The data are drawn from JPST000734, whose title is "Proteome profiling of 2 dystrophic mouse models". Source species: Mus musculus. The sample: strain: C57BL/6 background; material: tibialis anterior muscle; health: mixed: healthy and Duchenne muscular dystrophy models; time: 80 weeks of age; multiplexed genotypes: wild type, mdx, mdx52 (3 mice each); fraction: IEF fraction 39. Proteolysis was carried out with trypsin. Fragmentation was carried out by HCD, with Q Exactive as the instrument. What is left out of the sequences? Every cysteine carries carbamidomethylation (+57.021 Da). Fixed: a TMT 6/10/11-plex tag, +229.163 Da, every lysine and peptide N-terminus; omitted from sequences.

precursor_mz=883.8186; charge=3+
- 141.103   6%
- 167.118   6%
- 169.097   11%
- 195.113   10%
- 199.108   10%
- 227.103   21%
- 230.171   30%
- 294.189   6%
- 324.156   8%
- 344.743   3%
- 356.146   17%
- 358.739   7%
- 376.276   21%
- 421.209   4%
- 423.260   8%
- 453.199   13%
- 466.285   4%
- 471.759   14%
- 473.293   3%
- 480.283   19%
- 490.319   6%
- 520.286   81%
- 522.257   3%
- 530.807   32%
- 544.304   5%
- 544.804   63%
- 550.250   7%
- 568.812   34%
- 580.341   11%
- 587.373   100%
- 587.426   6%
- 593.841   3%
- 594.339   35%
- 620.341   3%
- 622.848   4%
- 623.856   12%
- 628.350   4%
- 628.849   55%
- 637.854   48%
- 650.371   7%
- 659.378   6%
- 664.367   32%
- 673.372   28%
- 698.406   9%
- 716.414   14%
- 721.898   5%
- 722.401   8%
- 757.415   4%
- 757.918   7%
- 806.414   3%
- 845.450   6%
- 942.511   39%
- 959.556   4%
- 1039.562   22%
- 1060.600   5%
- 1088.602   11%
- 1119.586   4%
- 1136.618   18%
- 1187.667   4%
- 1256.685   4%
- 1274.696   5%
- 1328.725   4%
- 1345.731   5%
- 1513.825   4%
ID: KEENEVSAPAPPPEEPNK
Certainty: firm, 99%
Other candidates: -
Formula: C108[13C]12H192N25[15N]3O38
Monoisotopic mass: 2648.4266 Da
Cleavages seen: 17 of 17
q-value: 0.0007
Protein's organism: Mus musculus
Measured neutral mass: 2648.434 Da
Residues whose order the peaks leave open: none
Fragment matches:
376.276: y1
490.319: y2
587.373: y3
294.189: y3++
716.414: y4
845.450: y5
942.511: y6
471.759: y6++
1039.562: y7
520.286: y7++
1136.618: y8
568.812: y8++
587.426: b1
358.739: b2++
423.260: b3++
959.556: b4
480.283: b4++
1088.602: b5
544.804: b5++
1187.667: b6
594.339: b6++
1274.696: b7
637.854: b7++
1345.731: b8
673.372: b8++
721.898: b9++
1513.825: b10
757.415: b10++
473.293: y2-NH3
698.406: y4-H2O
1119.586: y8-NH3
1256.685: b7-H2O
628.849: b7-H2O++
664.367: b8-H2O++
1060.600: a5
141.103: internal AP-CO
167.118: internal PP-CO
169.097: internal AP
195.113: internal PP
199.108: internal PE-CO
227.103: internal PE
324.156: internal PPE
356.146: internal PEE
421.209: internal PPPE
453.199: internal PPEE
550.250: internal PPPEE
230.171: tag ion
722.401: b9++ iso1
757.918: b10++ iso1